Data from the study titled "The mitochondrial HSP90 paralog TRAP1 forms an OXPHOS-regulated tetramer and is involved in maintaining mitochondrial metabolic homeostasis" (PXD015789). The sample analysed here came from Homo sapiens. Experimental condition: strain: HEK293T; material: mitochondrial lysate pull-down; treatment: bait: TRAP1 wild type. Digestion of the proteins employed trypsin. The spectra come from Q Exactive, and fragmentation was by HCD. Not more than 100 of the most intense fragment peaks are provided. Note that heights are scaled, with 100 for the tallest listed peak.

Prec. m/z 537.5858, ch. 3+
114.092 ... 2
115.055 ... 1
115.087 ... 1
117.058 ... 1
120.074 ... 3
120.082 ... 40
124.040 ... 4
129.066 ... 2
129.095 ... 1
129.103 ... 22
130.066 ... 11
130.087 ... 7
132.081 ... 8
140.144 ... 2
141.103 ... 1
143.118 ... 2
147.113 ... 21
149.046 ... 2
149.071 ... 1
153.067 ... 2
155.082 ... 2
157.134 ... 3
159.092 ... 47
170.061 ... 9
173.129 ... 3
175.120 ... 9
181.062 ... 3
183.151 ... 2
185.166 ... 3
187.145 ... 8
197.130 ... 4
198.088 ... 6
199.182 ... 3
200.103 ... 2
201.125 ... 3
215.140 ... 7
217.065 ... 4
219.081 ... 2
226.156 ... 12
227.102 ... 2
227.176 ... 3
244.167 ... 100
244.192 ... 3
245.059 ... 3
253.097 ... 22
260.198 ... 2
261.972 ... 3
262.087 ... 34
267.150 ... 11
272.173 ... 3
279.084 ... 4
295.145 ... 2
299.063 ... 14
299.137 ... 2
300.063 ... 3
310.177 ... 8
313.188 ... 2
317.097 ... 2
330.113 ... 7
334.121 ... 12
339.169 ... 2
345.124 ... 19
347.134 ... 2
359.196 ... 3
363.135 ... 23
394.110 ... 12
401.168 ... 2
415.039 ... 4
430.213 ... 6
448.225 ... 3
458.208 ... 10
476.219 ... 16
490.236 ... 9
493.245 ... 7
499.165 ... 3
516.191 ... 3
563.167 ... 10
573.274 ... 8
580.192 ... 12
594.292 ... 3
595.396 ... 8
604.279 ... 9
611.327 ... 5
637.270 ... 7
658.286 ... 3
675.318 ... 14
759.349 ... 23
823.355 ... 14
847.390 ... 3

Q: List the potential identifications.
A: M(ox)NTLQAIWM(ox)MDPK [probable]

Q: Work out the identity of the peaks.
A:
| m/z | ion |
|---|---|
| 244.167 | y2 |
| 159.092 | W immonium |
| 262.087 | b2 |
| 363.135 | b3 |
| 759.349 | y6-CH4SO |
| 129.103 | y1-H2O |
| 147.113 | y1 |
| 345.124 | b3-H2O |
| 476.219 | b4 |
| 675.318 | b6 |
| 823.355 | y6 |
| 334.121 | internal-WM(ox) |
| 226.156 | y2-H2O |
| 580.192 | internal-WM(ox)MD |
| 394.110 | internal-M(ox)MD |
| 458.208 | b4-H2O |
| 604.279 | b5 |
| 490.236 | y4 |
| 187.145 | internal-TL-CO |
| 573.274 | y5-CH4SO |
| 637.270 | y5 |
| 130.087 | y1-NH3 |
| 215.140 | internal-TL |
| 198.088 | b2-CH4SO |
| 279.084 | internal-M(ox)M |
| 197.130 | internal-TL-H2O |
| 359.196 | y3 |
| 658.286 | b6-NH3 |
| 448.225 | a4 |
| 245.059 | b2-NH3 |
| 299.137 | b3-CH4SO |
| 313.188 | internal-LQA |
| 200.103 | internal-QA |

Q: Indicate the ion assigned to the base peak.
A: The ion at m/z 244.167 is y2, corresponding to the last 2 residues (PK), charge 1+.

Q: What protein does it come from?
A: Heat shock protein 75 kDa, mitochondrial (TRAP1, Q12931), residues 292 to 304.